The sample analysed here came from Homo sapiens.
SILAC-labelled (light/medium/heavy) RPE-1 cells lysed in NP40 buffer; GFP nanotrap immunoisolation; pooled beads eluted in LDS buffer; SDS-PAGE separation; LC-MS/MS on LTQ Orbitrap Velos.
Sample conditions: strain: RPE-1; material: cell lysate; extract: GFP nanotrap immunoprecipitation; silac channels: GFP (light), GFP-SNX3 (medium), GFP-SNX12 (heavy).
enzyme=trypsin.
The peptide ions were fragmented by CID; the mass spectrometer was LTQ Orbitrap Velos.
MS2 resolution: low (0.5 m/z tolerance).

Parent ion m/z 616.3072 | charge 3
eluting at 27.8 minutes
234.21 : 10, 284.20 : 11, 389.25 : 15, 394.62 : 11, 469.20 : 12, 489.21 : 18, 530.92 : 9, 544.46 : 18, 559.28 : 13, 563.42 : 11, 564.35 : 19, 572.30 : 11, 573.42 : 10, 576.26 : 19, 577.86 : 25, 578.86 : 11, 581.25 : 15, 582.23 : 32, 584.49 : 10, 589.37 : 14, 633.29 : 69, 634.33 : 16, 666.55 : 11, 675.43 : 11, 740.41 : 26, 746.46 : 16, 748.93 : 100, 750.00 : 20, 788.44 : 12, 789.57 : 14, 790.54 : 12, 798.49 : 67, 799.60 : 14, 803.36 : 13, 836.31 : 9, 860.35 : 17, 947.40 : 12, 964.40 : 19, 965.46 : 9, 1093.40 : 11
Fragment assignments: 559.28 is y4, 788.44 is y6, 389.25 is y9+++, 675.43 is y11++, 748.93 is y12++, 798.49 is y13++, 789.57 is y13-H2O++, 234.21 is b2-H2O
Rank 1: DK(+8)VFQGNFDNDTHR(+10)K(+8), probability 0.90
Elemental formula: C60[13C]18H117N17[15N]8O26
Precursor error: +1.6 ppm
Share of listed intensity explained: 31%
Bond coverage: 6 of 14
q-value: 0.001
Residues the ladder does not order: D1-K2, Q5-G6, N7-D9, N10-D11, T12-K15